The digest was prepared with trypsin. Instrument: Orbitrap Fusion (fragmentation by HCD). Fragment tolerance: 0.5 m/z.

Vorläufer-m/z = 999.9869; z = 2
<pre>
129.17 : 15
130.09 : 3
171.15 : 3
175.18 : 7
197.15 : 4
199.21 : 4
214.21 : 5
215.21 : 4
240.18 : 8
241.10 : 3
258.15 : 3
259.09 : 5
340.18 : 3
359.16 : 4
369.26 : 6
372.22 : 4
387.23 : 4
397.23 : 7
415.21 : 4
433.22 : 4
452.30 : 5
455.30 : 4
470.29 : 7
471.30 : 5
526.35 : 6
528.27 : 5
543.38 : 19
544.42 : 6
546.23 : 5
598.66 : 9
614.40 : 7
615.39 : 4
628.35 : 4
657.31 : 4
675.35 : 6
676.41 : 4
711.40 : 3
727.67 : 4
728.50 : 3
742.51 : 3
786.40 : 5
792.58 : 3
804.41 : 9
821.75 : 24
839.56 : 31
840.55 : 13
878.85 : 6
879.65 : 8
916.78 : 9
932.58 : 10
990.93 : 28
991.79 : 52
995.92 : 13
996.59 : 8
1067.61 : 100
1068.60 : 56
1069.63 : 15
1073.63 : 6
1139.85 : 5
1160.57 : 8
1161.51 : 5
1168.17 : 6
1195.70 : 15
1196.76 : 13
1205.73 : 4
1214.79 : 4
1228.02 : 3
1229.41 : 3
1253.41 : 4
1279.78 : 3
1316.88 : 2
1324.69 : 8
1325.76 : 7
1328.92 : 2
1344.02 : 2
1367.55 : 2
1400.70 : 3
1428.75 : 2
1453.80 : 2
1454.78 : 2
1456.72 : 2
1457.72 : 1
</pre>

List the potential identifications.
ELDGMEEKPMPQAPGTLR
Conf.: confident
Not ruled out: none

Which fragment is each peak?
175.18: y1 | 543.38: y5 | 614.40: y6 | 742.51: y7 | 839.56: y8 | 1067.61: y10 | 1195.70: y11 | 598.66: y11++ | 1324.69: y12 | 1453.80: y13 | 821.75: y15++ | 415.21: b4 | 546.23: b5 | 675.35: b6 | 804.41: b7 | 932.58: b8 | 1160.57: b10 | 1456.72: b13 | 372.22: y3-NH3 | 526.35: y5-NH3 | 340.18: b3-H2O | 397.23: b4-H2O | 528.27: b5-H2O | 657.31: b6-H2O | 786.40: b7-H2O | 1367.55: b12-H2O | 387.23: a4 | 990.93: precursor-H2O++ | 544.42: y5 iso1 | 840.55: y8 iso1 | 1068.60: y10 iso1 | 1161.51: b10 iso1 | 1196.76: y11 iso1 | 1325.76: y12 iso1 | 1454.78: y13 iso1 | 1457.72: b13 iso1

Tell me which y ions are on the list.
y1, y5, y6, y7, y8, y10, y11, y12, y13 and y15.

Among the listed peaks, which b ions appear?
b4, b5, b6, b7, b8, b10 and b13.

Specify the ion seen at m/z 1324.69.
Identity of m/z 1324.69: y12 - the last 12 residues (EKPMPQAPGTLR), charge 1+.